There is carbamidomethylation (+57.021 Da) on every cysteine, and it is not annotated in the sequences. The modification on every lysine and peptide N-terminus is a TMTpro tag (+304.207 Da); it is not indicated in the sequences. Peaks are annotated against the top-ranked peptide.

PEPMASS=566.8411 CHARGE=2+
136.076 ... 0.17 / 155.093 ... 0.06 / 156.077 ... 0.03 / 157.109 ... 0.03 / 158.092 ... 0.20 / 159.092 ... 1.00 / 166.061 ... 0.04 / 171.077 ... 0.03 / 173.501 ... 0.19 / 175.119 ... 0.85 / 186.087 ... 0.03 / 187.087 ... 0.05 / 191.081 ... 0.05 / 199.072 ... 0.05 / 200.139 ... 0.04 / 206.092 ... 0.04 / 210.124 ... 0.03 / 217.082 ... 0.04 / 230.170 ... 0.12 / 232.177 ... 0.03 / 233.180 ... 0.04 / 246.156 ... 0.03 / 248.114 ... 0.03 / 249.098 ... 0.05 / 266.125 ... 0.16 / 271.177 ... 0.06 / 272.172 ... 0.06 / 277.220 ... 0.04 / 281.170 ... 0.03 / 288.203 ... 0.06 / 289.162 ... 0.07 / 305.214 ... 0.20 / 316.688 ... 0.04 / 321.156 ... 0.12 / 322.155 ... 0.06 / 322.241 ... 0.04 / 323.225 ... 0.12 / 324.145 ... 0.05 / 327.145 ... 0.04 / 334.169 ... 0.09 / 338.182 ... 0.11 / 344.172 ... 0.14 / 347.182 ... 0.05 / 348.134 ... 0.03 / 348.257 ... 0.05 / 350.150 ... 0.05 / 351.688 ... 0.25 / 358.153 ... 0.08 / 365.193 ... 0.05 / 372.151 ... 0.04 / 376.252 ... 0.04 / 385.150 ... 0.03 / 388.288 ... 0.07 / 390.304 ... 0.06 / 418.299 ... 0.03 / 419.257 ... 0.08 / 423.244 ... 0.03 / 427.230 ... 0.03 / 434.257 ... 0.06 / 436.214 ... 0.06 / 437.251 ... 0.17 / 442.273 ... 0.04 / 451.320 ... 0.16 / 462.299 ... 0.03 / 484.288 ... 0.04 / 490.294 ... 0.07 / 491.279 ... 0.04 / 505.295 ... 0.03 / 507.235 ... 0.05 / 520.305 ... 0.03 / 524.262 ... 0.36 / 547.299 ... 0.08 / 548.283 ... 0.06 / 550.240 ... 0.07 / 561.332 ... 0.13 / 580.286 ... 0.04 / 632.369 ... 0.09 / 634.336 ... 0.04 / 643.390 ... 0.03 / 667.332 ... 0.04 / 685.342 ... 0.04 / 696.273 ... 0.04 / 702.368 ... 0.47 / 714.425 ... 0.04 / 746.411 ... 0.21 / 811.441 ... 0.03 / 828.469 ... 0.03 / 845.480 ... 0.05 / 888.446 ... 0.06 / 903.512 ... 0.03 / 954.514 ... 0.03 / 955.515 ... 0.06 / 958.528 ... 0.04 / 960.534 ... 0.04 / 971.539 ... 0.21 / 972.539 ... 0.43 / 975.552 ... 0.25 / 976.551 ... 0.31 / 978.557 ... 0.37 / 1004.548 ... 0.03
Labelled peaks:
175.119	y1
288.203	y2
643.390	y6
714.425	y7
419.257	b1
490.294	b2
561.332	b3
632.369	b4
746.411	b5
845.480	b6
157.109	y1-H2O
158.092	y1-NH3
271.177	y2-NH3
484.288	y4-NH3
462.299	a2
305.214	whole tag
Proposed peptide: NAAANVLR [0.99]
Elemental formula: C42[13C]7H86N14[15N]2O14 | Calculated monoisotopic mass: 1131.6685 Da | Error: -0.7 ppm | Matched intensity: 21% | Precursor neutral mass: 1131.668 Da | Order not shown by the fragments: none

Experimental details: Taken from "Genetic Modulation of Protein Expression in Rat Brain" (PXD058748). The sample was taken from Rattus norvegicus. The sample: material: whole brain. Protein cleavage by trypsin. MS instrument: Orbitrap Fusion | fragmentation: HCD.